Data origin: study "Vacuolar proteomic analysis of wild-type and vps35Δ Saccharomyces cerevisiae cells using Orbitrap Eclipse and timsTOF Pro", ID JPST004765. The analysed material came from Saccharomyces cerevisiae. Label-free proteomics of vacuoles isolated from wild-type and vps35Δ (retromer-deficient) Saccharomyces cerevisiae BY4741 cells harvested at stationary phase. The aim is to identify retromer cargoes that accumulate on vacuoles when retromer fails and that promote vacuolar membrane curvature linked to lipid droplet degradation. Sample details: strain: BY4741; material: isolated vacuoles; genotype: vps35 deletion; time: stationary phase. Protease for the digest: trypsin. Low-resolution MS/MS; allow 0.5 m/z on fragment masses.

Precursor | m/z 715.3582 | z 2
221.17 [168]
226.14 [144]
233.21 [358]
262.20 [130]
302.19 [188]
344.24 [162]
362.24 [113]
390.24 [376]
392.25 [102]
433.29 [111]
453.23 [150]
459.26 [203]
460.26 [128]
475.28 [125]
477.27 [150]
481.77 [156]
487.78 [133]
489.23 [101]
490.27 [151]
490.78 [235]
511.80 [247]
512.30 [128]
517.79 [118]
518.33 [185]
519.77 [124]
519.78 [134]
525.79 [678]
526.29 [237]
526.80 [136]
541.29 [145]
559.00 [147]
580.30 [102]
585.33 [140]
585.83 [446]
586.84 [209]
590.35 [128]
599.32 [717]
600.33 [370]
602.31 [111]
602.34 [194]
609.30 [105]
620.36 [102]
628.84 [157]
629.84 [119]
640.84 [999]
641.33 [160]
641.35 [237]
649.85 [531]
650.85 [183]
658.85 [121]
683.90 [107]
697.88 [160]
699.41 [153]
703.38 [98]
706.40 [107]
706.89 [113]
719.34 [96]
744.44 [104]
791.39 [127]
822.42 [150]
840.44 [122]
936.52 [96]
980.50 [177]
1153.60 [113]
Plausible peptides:
1) LFESLHDHAFTL (prob. 0.99)
Modifications: none | Chemical formula: C67H96N16O19 | Monoisotopic mass: 1428.7038 Da | Precursor mass error: -1.3 ppm | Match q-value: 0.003 | Taxon: Saccharomyces cerevisiae | Precursor neutral mass: 1428.702 Da
Labelled peaks: y6 (703.38) | y7 (840.44) | y10++ (585.33) | y11++ (658.85) | b3 (390.24) | b4 (477.27) | b5 (590.35) | b9++ (525.79) | b10++ (599.32) | y4-H2O (433.29) | y7-H2O (822.42) | b4-H2O (459.26) | y2 or a2 (233.21) | a3 or y3-H2O (362.24) | b11++ or y11-H2O++ (649.85) | p-H2O++ (706.40)